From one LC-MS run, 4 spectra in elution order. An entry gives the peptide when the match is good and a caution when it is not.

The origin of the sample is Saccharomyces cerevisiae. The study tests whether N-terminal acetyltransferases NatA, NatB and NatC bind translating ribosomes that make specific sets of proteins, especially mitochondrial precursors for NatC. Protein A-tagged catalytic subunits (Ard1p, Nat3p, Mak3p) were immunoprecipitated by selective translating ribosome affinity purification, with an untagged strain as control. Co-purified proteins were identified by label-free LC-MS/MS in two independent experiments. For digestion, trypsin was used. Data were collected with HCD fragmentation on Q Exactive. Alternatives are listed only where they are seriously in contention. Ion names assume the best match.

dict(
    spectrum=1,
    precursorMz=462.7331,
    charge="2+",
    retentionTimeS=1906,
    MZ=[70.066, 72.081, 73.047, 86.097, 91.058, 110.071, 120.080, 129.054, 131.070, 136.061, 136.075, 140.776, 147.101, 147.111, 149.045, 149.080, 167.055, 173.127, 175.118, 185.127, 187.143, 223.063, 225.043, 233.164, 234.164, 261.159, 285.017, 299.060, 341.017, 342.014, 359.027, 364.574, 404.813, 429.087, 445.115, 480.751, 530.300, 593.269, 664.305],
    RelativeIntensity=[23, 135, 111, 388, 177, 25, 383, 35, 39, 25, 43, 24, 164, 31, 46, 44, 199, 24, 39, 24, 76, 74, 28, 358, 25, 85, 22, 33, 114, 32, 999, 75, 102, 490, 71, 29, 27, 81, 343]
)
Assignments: nothing assigned
Peptide candidates: unknown

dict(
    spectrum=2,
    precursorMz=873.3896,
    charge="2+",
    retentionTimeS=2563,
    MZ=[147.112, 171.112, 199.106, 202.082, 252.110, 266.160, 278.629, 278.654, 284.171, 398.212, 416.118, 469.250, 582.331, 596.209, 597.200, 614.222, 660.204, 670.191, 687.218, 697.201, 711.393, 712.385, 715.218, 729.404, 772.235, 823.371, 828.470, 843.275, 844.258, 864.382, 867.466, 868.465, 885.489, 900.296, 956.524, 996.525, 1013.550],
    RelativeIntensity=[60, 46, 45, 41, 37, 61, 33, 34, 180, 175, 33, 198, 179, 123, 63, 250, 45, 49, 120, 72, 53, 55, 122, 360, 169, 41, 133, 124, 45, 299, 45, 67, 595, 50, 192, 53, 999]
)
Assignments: nothing assigned
Peptide candidates: not identified

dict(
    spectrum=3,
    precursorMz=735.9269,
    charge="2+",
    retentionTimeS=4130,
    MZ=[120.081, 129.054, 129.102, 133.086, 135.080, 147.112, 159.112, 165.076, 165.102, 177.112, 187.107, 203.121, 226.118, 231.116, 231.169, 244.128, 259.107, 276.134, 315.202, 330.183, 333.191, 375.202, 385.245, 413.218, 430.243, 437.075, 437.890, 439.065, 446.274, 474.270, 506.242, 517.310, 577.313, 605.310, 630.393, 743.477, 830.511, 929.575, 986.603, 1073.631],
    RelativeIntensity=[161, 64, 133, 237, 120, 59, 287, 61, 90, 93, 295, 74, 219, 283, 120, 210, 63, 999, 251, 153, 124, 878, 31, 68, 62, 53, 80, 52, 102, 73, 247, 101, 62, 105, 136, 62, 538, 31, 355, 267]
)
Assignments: 129.102 y1-H2O, 147.112 y1, 244.128 y2-NH3, 929.575 b8, 986.603 b9, 1073.631 b10
Peptide candidates:
1) KIYINLALGSHNK (50%)

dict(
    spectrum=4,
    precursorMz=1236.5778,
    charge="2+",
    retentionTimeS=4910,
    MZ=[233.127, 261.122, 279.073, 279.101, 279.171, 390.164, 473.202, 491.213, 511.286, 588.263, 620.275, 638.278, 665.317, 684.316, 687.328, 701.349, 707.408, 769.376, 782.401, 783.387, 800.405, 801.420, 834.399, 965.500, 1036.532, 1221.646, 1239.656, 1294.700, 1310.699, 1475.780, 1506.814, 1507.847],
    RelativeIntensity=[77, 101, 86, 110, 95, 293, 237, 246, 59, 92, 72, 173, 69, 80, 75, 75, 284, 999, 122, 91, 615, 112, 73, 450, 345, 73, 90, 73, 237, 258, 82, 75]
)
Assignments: nothing assigned
Peptide candidates: unidentified